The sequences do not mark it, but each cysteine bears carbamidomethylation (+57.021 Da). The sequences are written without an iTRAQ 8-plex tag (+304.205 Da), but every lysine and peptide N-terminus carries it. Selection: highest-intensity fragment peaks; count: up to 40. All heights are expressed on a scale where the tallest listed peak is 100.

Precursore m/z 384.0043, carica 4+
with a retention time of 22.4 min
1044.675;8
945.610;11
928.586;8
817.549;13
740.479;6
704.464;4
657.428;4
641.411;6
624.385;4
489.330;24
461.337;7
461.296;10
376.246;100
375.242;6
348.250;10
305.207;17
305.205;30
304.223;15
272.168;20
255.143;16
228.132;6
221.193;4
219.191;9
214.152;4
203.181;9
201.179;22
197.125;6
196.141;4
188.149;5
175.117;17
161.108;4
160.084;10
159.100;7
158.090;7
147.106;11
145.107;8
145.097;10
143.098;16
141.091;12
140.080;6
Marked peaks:
158.090 → y1-17
175.117 → y1
228.132 → internal VQ
255.143 → y2-17
272.168 → y2
305.207 → cleaved tag
348.250 → a1
376.246 → b1
461.337 → a2
489.330 → b2
704.464 → y3
817.549 → y4
928.586 → y5-17
945.610 → y5
1044.675 → y6
Assignment: AIVQLKPR
ID confidence: confident
Molecular formula: C56[13C]14H125N19[15N]2O16 | Precursor error: -9.3 ppm | Matched intensity: 54% | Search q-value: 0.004 | Protein match: Plectin (Plec, Q9QXS1) | Species: Mus musculus | Residues whose order the peaks leave open: none

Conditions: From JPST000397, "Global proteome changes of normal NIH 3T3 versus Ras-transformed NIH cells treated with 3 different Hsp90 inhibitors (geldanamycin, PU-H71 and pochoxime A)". The biological material was derived from Mus musculus. The sample: material: cultured fibroblast cells; time: 24 h treatment; medium: DMEM with 10% fetal bovine serum; mixed in run: normal NIH-3T3 and Ras-transformed NIH-3T3 cells treated with vehicle (DMSO), geldanamycin, PU-H71 or pochoxime A. Protease: trypsin. The instrument was TripleTOF 5600.